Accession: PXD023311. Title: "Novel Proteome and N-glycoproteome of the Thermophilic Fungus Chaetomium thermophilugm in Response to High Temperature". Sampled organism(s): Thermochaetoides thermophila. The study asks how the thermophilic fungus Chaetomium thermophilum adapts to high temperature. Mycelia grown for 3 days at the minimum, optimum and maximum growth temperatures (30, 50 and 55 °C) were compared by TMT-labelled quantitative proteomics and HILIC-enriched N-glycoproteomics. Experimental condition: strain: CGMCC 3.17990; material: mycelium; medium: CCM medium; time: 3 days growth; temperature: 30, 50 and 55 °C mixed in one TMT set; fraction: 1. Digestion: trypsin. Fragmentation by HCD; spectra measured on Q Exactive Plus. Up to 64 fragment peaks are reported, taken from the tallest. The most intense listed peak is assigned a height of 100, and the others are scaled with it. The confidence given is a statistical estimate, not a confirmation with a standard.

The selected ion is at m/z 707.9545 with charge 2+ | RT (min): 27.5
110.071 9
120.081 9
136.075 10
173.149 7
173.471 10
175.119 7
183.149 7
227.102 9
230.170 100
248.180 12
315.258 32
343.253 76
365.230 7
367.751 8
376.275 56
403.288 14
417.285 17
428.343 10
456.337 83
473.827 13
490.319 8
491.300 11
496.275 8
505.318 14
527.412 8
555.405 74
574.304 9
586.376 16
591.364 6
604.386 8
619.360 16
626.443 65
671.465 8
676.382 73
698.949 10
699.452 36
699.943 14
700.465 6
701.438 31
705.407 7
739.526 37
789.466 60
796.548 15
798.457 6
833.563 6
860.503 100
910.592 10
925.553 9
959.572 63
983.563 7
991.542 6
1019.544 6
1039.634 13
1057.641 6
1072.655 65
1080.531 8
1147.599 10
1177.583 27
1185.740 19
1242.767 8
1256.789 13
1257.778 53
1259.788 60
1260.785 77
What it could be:
- [TMT6plex]-LLVALGNEK[TMT6plex]: 99%
Modified residues: a TMT 6/10/11-plex tag on the N-terminus and a TMT 6/10/11-plex tag on K9
Chemical formula: C59[13C]8H117N13[15N]2O17
Matched intensity: 61%
Bond coverage: 8 of 8
From protein: ribonucleoside-diphosphate reductase (CTHT_0071060, G0SFJ5)
Taxon: Chaetomium thermophilum
Measured neutral mass: 1413.894 Da
Fragment annotation: cleaved tag at 230.170, a1 at 315.258, b1 at 343.253, y1 at 376.275, a2 at 428.343, b2 at 456.337, y2 at 505.318, a3 at 527.412, b3 at 555.405, y3 at 619.360, b4 at 626.443, y4 at 676.382, prec-18^2 at 698.949, b5 at 739.526, y5 at 789.466, b6 at 796.548, y6 at 860.503, b7 at 910.592, y7 at 959.572, b8 at 1039.634, y8 at 1072.655